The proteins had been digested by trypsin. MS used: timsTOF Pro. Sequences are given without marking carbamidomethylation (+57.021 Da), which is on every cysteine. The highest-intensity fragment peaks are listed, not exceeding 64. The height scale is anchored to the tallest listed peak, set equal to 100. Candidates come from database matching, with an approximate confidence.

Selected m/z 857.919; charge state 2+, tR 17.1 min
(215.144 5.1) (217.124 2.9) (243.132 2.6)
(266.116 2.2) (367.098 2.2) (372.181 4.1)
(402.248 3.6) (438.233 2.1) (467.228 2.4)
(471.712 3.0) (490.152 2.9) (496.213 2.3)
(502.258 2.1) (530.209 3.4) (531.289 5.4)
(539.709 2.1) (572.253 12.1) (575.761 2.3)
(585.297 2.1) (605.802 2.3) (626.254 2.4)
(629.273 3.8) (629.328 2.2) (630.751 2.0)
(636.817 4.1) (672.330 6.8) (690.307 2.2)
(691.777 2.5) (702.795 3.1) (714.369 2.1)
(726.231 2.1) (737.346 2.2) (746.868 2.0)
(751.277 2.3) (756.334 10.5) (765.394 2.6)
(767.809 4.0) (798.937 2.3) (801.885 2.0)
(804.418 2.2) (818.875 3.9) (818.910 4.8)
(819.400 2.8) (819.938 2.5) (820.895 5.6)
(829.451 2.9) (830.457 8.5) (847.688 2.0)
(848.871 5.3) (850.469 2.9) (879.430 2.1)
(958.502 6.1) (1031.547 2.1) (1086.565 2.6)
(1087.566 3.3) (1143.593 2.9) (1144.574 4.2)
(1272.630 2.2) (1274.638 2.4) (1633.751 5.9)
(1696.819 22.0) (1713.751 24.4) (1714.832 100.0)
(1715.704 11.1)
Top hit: LEEAEGGAEGQLEINR (confident, 99%)
Modifications: none
Matched intensity: 45%
Bonds covered: 9 of 15
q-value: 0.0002
Neutral mass: 1713.823 Da
Residues whose order the peaks leave open: L1-E2, G7-A8, G10-L12, I14-R16
Ions assigned: 1714.832: precursor, 572.253: b5, 672.330: y13++, 958.502: y8, 531.289: y4, 372.181: b3, 636.817: y12++, 629.273: b6, 402.248: y3, 1087.566: y10 M+1, 829.451: y7, 1143.593: y11, 243.132: b2, 1086.565: y10, 1272.630: y12